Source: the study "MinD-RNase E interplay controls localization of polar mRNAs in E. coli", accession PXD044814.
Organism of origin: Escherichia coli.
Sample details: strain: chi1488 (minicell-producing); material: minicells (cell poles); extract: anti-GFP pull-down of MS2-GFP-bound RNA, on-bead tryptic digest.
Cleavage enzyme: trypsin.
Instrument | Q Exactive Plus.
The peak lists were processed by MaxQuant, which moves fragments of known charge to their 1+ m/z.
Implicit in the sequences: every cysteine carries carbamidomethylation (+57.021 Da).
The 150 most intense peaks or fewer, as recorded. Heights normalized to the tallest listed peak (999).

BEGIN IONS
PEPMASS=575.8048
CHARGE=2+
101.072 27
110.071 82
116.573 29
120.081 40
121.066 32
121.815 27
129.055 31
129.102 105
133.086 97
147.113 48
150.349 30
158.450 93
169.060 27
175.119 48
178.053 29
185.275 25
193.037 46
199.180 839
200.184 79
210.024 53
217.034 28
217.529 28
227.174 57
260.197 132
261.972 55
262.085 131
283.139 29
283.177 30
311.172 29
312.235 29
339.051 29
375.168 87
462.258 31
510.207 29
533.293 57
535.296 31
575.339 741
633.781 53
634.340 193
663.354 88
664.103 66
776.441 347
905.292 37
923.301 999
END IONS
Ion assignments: {"101.07": "imm Q", "120.08": "imm F", "175.12": "y(1)", "262.09": "b(2)", "311.17": "b(3)-CH4SO", "375.17": "b(3)", "535.30": "y(4)", "663.35": "y(5)", "776.44": "y(6)"}
Plausible peptides: {"M(+15.99)NILQFNVR": "99%"}
Modifications: oxidation on M1
Elemental formula: C50H83N15O14S
Monoisotopic mass: 1149.5965 Da
Protein match: Putative colanic acid biosynthesis glycosyl transferase WcaC (wcaC, P71237)
Taxon: Escherichia coli
Precursor neutral mass: 1149.595 Da
Residues the ladder does not order: M1-N2, F6-V8